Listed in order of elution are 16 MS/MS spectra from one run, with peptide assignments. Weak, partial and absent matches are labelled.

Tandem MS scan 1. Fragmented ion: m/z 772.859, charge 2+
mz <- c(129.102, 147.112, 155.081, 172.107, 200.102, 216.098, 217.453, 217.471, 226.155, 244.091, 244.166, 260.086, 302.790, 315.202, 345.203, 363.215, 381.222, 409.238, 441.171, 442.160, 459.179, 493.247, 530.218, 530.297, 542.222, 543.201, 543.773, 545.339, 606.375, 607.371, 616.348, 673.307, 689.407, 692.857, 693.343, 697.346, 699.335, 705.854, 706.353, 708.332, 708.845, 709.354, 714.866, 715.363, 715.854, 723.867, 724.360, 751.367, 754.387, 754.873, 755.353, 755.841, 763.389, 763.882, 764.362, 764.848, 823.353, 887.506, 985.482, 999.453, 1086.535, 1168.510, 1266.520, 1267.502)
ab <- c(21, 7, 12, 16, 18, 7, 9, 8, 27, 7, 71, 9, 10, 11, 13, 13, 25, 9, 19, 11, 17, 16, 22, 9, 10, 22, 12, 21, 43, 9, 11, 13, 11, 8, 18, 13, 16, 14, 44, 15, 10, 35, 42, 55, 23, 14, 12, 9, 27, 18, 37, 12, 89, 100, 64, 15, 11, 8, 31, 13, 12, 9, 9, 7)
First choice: QASGDTPTT(+79.97)PKHPK
Match confidence: 0.95
Next best: none in contention
Peak annotations: y1-H2O 129.10, y1 147.11, a2 172.11, b2 200.10, internal ASG 216.10, y2-H2O 226.16, y2 244.17, internal SGD 260.09, y3-H2O 363.22, y3 381.22, b5-H2O 441.17, b5-NH3 442.16, b5 459.18, y8++ 493.25, b6-H2O 542.22, b6-NH3 543.20, y9++ 543.77, y5 606.38, y12++ 673.31, y6-H3PO4 689.41, prec-H3PO4++ 723.87, y8-H3PO4 887.51, y8 985.48, y9 1086.54

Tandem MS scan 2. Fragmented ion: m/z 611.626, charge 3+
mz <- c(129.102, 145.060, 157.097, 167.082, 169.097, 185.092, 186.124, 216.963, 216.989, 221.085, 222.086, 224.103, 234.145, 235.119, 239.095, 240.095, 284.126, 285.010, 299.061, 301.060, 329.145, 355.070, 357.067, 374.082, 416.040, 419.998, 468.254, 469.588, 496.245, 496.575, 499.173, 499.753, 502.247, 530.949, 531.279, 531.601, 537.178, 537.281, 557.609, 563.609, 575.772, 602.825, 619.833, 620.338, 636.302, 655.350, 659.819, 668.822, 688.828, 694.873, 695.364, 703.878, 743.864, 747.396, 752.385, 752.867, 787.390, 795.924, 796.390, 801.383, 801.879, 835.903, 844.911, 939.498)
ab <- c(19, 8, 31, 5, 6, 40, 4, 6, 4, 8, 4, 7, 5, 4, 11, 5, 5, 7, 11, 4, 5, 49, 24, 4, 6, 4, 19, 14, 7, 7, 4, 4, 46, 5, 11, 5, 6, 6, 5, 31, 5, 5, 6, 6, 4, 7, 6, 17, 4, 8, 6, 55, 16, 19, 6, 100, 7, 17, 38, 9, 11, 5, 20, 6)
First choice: GSPSPASVSSGRKS(+79.97)PHSK
Match confidence: 0.80
Next best: GSPSPASVS(+79.97)SGRKSPHSK (0.15)
Peak annotations under the best match: y1-H2O 129.10, b2 145.06, internal SP-CO 157.10, internal SP-H2O 167.08, internal PA 169.10, internal SP 185.09, b3-H2O 224.10, y2 234.15, internal PH 235.12, b4 329.15, y4 468.25, y5-H3PO4 537.28, y16+++ 563.61, y10++ 575.77, y12-H3PO4++ 619.83, y12-H3PO4++ isotope 620.34, y13-H3PO4++ 655.35, y12-H2O++ 659.82, y12++ 668.82, y14-H3PO4++ 703.88, y14-H2O++ 743.86, y15-H3PO4++ 747.40, y14++ 752.87, y16-H3PO4++ 795.92, y15++ 796.39, y16-H2O++ 835.90, y16++ 844.91

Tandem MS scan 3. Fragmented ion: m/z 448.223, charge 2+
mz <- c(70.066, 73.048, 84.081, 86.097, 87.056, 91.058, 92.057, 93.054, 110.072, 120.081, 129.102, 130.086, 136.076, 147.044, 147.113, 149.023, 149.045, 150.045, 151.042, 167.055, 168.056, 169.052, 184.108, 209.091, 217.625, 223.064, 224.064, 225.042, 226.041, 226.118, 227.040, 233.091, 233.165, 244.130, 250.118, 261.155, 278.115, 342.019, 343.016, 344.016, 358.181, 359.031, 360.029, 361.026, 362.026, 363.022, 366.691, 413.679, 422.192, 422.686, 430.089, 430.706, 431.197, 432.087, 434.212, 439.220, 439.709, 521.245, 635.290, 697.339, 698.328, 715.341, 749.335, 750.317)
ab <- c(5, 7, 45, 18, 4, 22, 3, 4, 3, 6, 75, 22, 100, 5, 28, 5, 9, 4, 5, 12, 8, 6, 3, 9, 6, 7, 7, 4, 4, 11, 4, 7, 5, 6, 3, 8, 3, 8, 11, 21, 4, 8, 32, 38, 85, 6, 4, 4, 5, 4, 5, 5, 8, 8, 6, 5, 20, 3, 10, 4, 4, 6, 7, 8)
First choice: YNRSNNK
Match confidence: 0.98
Next best: none in contention
Peak annotations: imm(K-NH3) 84.08, imm(N) 87.06, y1-H2O 129.10, y1-NH3 130.09, imm(Y) 136.08, y1 147.11, y2-NH3 244.13, a2 250.12, y2 261.16, b2 278.12, y6-NH3++ 358.18, y6++ 366.69, b3 434.21, prec-H2O++ 439.22, prec-NH3++ 439.71, b4 521.25, b5 635.29, y6-NH3 715.34, b6 749.34

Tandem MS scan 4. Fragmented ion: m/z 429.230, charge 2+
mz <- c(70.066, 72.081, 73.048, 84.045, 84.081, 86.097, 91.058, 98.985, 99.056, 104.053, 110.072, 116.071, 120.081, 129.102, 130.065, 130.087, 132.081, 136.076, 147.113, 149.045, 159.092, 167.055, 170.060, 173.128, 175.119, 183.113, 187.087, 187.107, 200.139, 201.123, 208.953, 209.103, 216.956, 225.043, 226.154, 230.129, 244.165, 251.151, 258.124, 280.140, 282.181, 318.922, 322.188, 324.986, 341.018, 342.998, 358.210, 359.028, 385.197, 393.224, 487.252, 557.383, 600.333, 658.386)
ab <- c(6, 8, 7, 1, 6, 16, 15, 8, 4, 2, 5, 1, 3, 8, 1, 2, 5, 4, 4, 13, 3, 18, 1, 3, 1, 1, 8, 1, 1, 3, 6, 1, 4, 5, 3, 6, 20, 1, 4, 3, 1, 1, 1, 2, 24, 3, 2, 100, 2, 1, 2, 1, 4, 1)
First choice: AWLENPK
Match confidence: 0.80
Next best: another sequence or form (0.20)
Peak annotations: imm(P) 70.07, imm(E-H2O) 84.05, imm(K-NH3) 84.08, imm(L/I) 86.10, y1-H2O 129.10, y1-NH3 130.09, y1 147.11, imm(W) 159.09, y2-H2O 226.15, a2 230.13, y2 244.17, b2 258.12, y3 358.21, y6-NH3++ 385.20, y4 487.25, y5 600.33

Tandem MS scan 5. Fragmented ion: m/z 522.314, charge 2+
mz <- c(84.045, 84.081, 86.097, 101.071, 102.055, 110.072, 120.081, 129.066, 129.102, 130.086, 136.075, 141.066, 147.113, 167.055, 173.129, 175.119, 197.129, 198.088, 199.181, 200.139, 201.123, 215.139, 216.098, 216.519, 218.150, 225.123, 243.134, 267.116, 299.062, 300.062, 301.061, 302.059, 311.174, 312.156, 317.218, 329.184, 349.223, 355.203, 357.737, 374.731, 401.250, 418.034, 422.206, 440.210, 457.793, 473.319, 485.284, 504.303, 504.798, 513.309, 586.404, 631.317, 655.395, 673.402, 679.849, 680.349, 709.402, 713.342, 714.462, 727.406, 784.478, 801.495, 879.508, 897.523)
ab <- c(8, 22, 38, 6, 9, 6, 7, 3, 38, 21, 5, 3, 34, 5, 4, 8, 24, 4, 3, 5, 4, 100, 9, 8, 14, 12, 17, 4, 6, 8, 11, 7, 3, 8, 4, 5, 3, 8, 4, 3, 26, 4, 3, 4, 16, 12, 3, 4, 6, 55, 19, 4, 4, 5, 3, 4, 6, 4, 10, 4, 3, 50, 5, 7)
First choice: ELSQLRVAK
Match confidence: 0.99
Next best: none in contention
Peak annotations: imm(E-H2O) 84.05, imm(K-NH3) 84.08, imm(L/I) 86.10, imm(Q) 101.07, a1 102.06, y1-H2O 129.10, y1-NH3 130.09, y1 147.11, internal SQ-H2O 198.09, y2-H2O 200.14, y2-NH3 201.12, a2 215.14, internal SQ 216.10, y2 218.15, b2-H2O 225.12, b2 243.13, b3-H2O 312.16, y3 317.22, internal LSQ 329.18, y6-NH3++ 349.22, b6-H2O++ 355.20, y6++ 357.74, y7++ 401.25, b4-H2O 440.21, y8++ 457.79, y4 473.32, internal SQLR 485.28, prec-H2O++ 513.31, y5 586.40, b6-H2O 709.40, y6 714.46, b6 727.41, y7 801.50, b8-H2O 879.51, b8 897.52

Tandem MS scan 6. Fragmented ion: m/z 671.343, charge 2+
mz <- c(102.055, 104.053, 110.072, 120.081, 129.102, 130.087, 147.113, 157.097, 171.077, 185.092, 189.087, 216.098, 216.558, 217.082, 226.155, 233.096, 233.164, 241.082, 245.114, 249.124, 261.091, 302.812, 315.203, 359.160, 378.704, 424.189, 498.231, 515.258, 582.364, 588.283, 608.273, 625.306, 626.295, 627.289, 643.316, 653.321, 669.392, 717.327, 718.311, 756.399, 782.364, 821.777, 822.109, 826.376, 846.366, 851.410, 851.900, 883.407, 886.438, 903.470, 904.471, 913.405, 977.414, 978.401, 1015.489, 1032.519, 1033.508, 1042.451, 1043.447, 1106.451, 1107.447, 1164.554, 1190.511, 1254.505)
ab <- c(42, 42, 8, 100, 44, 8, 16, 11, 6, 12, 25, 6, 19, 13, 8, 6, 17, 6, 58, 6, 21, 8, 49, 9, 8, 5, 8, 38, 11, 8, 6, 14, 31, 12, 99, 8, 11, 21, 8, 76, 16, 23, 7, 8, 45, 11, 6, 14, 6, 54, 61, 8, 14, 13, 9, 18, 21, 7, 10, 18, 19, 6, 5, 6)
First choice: SPSTNWSPAVPAK
Match confidence: 0.65
Next best: another sequence or form (0.35)
Peak annotations: y1-H2O 129.10, y1-NH3 130.09, y1 147.11, a2 157.10, b2 185.09, y3 315.20, y6 582.36, y7 669.39

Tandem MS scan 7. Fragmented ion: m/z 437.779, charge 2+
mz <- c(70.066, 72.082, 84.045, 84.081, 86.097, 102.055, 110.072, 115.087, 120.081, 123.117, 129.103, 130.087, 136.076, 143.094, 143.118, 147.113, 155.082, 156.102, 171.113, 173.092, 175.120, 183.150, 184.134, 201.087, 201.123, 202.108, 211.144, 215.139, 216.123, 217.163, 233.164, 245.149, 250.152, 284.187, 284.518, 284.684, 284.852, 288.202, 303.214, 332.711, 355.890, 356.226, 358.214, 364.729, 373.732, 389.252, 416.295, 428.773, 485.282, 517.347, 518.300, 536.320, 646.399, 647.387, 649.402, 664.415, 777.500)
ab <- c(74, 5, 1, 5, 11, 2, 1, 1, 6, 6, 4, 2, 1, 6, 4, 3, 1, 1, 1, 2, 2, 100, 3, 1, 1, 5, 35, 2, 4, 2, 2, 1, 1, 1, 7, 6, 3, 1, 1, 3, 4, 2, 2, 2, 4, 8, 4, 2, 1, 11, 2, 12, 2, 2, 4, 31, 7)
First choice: PLFTLRK
Match confidence: 0.99
Next best: none in contention
Peak annotations: imm(P) 70.07, imm(K-NH3) 84.08, imm(L/I) 86.10, imm(F) 120.08, y1-H2O 129.10, y1-NH3 130.09, y1 147.11, a2 183.15, b2 211.14, internal TL 215.14, y2 303.21, y5++ 332.71, b3 358.21, b6++ 364.73, y6++ 389.25, y3 416.30, prec-H2O++ 428.77, y4 517.35, y5-H2O 646.40, y5-NH3 647.39, y5 664.42, y6 777.50

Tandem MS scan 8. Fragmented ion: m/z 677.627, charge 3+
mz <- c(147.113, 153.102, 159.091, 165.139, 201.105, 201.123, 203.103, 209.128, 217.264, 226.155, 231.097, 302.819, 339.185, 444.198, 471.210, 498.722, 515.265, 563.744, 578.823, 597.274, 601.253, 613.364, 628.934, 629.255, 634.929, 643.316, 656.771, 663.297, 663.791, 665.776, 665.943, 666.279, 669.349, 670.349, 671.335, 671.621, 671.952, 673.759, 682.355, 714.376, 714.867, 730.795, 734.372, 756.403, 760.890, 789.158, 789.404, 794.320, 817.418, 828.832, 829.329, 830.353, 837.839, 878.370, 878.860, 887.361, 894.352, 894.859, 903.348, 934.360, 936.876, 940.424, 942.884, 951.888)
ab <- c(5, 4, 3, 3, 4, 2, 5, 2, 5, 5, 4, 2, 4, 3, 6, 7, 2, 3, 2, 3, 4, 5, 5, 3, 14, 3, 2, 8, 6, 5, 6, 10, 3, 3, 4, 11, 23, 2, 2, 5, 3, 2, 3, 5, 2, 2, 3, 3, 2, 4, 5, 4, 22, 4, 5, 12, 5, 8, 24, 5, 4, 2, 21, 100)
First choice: KPMSQEEMEFIQRGGPE + a calcium ion in place of two protons (+37.947 Da) (site open)
Match confidence: 0.90
Next best: none in contention
Peak annotations: b2-NH3 209.13, b2 226.16, b3-H2O 339.19, y5 515.27, y10++ 601.25, y16+++ 634.93, y6 643.32, y11-H2O++ 656.77, y11++ 665.78, prec-H2O+++ 671.62, prec-NH3+++ 671.95, y7 756.40, y13++ 794.32, y14-H2O++ 828.83, y14-NH3++ 829.33, y14++ 837.84, y15-H2O++ 894.35, y15-NH3++ 894.86, y15++ 903.35, y16-H2O++ 942.88, y16++ 951.89

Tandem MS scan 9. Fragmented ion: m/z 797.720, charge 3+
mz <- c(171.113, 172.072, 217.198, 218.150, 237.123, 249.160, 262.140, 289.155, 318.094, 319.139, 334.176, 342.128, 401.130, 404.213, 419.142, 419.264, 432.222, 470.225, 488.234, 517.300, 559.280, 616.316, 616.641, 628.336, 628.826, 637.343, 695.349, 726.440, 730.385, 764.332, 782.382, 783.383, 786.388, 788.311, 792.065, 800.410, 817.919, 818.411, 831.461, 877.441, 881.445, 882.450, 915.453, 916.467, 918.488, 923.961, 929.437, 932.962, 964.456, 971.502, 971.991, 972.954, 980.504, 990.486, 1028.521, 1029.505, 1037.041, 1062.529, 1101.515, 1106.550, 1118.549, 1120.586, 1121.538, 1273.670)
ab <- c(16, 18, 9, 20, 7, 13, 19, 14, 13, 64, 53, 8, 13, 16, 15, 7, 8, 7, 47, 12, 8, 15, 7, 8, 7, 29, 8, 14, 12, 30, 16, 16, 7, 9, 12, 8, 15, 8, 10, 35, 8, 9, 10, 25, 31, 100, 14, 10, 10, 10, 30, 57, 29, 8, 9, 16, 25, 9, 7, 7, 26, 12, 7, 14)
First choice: VAYIPDETAAQQNPS(+79.97)PQLRGR
Match confidence: 0.85
Next best: another sequence or form (0.15)
Peak annotations: b2 171.11, b3 334.18, internal PDE 342.13, y6 726.44, y15-H3PO4++ 817.92, y17-H3PO4++ 923.96, y17++ 972.95, y18-H3PO4++ 980.50, y8 990.49, y18++ 1029.51

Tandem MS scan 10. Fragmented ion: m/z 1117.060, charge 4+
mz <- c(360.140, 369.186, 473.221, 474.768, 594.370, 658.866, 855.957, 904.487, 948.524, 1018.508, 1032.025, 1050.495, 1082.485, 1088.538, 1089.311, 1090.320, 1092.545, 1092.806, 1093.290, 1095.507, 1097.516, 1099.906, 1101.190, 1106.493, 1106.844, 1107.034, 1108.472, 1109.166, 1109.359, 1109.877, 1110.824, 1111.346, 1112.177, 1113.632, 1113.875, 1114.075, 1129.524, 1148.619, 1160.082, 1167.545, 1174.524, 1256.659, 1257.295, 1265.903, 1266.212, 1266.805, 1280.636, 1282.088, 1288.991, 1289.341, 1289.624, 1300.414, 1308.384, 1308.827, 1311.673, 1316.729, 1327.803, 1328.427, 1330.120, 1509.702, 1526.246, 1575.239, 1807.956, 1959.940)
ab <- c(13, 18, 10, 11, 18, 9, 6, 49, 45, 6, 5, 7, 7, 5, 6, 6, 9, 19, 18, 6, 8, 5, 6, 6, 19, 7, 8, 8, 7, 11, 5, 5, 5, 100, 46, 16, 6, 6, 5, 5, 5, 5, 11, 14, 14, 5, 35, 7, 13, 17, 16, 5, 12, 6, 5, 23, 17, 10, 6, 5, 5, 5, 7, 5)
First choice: TEELKPQVEEKHLEELEEKS(+79.97)ATPPPAEPASLPQEPPKPR
Match confidence: 0.50
Next best: TEELKPQVEEKHLEELEEKSAT(+79.97)PPPAEPASLPQEPPKPR (0.35); another sequence or form (0.15)
Peak annotations under the best match: b3 360.14, b4 473.22, y8++ 474.77, y5 594.37, y12++ 658.87, y16++ 855.96, y17++ 904.49, y8 948.52, b27+++ 1050.50, prec-H3PO4++++ 1092.55, b19++ 1160.08, b22-H3PO4++ 1280.64, b11 1311.67, y12 1316.73, b27-H3PO4++ 1526.25, b27++ 1575.24, y17 1807.96

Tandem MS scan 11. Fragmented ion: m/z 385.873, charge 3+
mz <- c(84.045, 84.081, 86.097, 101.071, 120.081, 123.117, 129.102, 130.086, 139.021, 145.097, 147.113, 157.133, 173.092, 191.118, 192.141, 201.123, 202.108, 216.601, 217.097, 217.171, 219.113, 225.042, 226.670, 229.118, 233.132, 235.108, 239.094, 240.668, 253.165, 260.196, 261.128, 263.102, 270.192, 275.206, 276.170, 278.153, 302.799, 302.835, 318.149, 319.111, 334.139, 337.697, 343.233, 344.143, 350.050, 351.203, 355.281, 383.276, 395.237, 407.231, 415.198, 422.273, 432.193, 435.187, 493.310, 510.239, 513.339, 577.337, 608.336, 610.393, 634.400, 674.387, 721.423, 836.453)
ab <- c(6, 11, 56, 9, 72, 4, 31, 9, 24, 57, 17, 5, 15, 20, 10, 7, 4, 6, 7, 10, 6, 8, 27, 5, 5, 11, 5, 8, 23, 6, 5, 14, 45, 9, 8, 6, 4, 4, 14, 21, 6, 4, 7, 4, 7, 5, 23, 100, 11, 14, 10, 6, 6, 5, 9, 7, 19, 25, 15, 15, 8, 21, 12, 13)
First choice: TAFDLDAFKK
Match confidence: 0.99
Next best: none in contention
Peak annotations: imm(K-NH3) 84.08, imm(L/I) 86.10, imm(F) 120.08, y1-H2O 129.10, y1-NH3 130.09, a2 145.10, y1 147.11, b2 173.09, y2 275.21, internal AFD 334.14, internal DLD 344.14, y3 422.27, b4 435.19, y4 493.31, y5 608.34, y6 721.42, y7 836.45

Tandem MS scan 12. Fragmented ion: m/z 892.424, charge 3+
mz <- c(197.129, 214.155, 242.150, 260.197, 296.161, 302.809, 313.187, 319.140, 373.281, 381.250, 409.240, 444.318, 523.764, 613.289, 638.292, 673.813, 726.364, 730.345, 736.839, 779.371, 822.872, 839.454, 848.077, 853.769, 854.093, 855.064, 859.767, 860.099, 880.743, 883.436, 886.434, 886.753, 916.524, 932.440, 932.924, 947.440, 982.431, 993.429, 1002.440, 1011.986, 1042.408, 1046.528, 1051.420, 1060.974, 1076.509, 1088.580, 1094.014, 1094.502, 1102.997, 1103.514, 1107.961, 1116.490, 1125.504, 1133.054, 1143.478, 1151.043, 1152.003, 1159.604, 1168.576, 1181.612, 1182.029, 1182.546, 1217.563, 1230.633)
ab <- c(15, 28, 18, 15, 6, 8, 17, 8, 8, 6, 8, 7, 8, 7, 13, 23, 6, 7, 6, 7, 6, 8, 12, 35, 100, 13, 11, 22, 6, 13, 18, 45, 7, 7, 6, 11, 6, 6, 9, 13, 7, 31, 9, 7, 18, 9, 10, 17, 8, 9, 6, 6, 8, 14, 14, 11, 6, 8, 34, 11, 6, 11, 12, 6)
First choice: QLALEEQHEREGS(+79.97)GDEETLALLK
Match confidence: 0.85
Next best: another sequence or form (0.15)
Peak annotations: a2 214.16, b2 242.15, y2 260.20, b3-NH3 296.16, b3 313.19, y3 373.28, b4-NH3 409.24, y4 444.32, b11-NH3++ 673.81, prec-H3PO4+++ 859.77, prec-H3PO4+++ isotope 860.10, y16-H3PO4++ 883.44, prec-H2O+++ 886.43, prec-NH3+++ 886.75, y8 916.52, y16++ 932.44, y18-H3PO4++ 1011.99, b18-NH3++ 1051.42, y18++ 1060.97, y19-H3PO4++ 1076.51, y10 1088.58, b20-H3PO4++ 1103.00, b19-NH3++ 1107.96, b19++ 1116.49, y19++ 1125.50, y20-H3PO4++ 1133.05, b20-NH3++ 1143.48, b20++ 1152.00, y21-H3PO4++ 1168.58, y20++ 1182.03, y21++ 1217.56

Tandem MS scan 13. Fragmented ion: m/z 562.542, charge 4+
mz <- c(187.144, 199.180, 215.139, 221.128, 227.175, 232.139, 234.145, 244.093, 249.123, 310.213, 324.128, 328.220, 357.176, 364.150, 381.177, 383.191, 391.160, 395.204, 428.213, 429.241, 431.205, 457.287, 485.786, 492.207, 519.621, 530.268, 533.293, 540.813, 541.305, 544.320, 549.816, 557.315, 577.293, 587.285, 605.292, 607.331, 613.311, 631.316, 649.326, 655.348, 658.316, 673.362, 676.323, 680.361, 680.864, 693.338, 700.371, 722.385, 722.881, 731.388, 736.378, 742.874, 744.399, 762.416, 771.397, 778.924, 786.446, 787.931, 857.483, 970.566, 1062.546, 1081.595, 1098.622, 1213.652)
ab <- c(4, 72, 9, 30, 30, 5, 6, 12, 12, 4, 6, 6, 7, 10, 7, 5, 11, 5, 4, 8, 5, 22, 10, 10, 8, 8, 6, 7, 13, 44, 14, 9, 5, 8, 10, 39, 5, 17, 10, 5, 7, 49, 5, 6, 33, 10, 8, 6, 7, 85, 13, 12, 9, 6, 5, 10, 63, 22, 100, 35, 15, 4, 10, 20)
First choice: EYRVTIVADHPGIDFGELSK selected as M+1
Match confidence: 0.90
Next best: none in contention
Peak annotations: y2 234.15, b3-H2O 431.21, b4-H2O 530.27, y5 533.29, b5-H2O 631.32, b5 649.33, y6 680.36, y13++ 693.34, y14++ 742.87, b6-H2O 744.40, b6 762.42, y10 1062.55

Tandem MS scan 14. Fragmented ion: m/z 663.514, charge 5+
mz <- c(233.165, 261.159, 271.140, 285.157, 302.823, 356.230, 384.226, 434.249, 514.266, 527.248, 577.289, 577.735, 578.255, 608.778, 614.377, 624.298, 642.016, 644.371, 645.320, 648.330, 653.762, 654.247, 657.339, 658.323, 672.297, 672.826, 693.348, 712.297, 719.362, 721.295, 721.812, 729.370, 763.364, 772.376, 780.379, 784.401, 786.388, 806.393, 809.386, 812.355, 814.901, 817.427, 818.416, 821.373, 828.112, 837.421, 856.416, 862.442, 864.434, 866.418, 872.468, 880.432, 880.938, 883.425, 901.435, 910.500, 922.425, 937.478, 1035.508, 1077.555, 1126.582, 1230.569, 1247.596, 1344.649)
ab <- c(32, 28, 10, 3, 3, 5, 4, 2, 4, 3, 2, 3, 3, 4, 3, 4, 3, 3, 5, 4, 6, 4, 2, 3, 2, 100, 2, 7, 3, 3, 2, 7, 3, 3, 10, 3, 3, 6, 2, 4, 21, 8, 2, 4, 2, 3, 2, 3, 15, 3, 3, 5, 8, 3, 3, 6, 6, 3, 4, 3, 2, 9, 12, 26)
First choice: RQSSRAS(+79.97)DADSTVLSIGGSKPEDMLWFHR
Match confidence: 0.30
Next best: RQSS(+79.97)RASDADSTVLSIGGSKPEDMLWFHR (0.25); RQS(+79.97)SRASDADSTVLSIGGSKPEDMLWFHR (0.25); RQSSRASDADS(+79.97)TVLSIGGSKPEDMLWFHR (0.05); another sequence or form (0.15)
Peak annotations under the best match: b10++ 577.74, y4 645.32, b13-H2O++ 712.30, b13++ 721.30, b15-H3PO4++ 772.38, y13++ 780.38, b15-H2O++ 812.36, b15++ 821.37, y15++ 880.43, y15++ isotope 880.94, y9 1230.57

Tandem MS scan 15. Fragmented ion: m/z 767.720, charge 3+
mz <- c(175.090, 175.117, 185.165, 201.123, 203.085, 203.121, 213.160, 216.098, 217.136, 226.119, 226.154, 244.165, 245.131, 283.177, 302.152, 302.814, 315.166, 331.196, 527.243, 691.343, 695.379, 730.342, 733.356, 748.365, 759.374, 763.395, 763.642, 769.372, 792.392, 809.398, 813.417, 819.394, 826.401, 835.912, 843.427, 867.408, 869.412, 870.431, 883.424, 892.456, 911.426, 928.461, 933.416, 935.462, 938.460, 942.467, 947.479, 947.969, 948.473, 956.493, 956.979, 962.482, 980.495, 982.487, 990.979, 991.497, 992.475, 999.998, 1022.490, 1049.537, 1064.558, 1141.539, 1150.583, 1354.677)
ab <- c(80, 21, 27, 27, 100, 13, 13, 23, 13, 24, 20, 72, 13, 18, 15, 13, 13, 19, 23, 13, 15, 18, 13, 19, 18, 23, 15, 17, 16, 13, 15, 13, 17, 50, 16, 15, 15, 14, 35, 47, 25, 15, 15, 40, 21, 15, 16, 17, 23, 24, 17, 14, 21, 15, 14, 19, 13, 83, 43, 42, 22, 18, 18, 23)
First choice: AMVSQISTQGFKSPFSMAASPK selected as M+1
Match confidence: 0.99
Next best: none in contention
Peak annotations: a2 175.09, internal IS 201.12, b2 203.09, internal SQ 216.10, y2-H2O 226.15, y2 244.17, b3 302.15, internal VSQ 315.17, y3 331.20, y7 691.34, y14-NH3++ 733.36, y15++ 792.39, y16++ 835.91, y17++ 892.46, b9-H2O 928.46, y9 935.46, y18-H2O++ 947.48, y18-NH3++ 947.97, y18-NH3++ isotope 948.47, y19++ 1000.00, y10 1022.49, y20++ 1049.54, y11 1150.58, y13 1354.68

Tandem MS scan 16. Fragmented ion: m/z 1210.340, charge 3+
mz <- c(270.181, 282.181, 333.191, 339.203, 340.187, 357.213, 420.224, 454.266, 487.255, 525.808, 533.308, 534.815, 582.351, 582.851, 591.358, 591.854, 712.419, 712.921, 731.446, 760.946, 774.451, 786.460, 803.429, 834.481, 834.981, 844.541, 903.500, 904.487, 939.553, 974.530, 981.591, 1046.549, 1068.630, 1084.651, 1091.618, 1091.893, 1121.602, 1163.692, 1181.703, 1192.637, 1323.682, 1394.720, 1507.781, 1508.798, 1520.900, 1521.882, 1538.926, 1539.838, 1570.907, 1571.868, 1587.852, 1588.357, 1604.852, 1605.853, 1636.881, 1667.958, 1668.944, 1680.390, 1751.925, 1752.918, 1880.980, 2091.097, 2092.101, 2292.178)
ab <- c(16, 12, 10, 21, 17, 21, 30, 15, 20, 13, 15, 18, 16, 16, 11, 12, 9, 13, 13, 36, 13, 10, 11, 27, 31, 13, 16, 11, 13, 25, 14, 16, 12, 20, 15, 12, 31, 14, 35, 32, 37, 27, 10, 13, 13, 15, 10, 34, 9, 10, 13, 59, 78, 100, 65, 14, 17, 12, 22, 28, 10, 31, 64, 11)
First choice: LGVSPPPGAVLVLHSLPLEFPLAMAFAEQLLSWK selected as M+1
Match confidence: 0.99
Next best: none in contention
Peak annotations: b3 270.18, internal PLA 282.18, y2 333.19, b4-H2O 339.20, internal PLE 340.19, b4 357.21, y3 420.22, b5 454.27, internal PLEF 487.26, y4 533.31, b15++ 712.92, y6 774.45, y7 903.50, y8 974.53, y9 1121.60, y10 1192.64, y11 1323.68, y12 1394.72, y13 1507.78, b30-NH3++ 1539.84, y14 1604.85, y14 isotope 1605.85, y15 1751.93, y15 isotope 1752.92, y16 1880.98, y18 2091.10, y18 isotope 2092.10

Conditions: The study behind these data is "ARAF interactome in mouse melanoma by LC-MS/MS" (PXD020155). Material from Mus musculus was analysed. The sample: strain: NRAS-mutated mouse melanoma cells; material: cultured melanoma cells; medium: HAM F-12 with 10% fetal bovine serum; extract: anti-ARAF immunoprecipitation, on-bead tryptic digest. The protease here was trypsin. The peptide ions were fragmented by HCD; the mass spectrometer was Q Exactive HF-X.